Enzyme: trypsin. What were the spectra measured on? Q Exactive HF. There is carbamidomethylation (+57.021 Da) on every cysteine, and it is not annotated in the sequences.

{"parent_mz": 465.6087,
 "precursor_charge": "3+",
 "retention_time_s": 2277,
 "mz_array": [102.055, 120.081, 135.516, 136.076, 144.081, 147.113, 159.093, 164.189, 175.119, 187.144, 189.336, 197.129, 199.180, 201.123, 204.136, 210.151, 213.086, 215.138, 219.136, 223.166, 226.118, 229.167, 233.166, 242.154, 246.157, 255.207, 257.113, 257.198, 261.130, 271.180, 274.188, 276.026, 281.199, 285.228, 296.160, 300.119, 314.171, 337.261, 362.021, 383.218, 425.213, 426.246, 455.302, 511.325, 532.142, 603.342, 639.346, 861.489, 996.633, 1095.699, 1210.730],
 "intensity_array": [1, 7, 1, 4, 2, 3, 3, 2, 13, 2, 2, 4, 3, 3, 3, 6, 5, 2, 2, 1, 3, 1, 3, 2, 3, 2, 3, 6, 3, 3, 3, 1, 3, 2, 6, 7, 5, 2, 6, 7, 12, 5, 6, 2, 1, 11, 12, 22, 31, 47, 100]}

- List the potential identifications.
  SPDVSAIRPLLAR
Est. probability: 0.99
Could also be: nothing close

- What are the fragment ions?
  175.119 = y1 | 213.086 = int PD | 246.157 = y2 | 300.119 = b3 | 455.302 = y8++ | 996.633 = y9 | 1095.699 = y10 | 1210.730 = y11

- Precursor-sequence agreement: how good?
  We calculate m/z 465.6087, so the error is +0.1 ppm.

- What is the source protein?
  Uncharacterized protein (CHLRE_10g446500v5, A8HZ83), residues 103 to 115.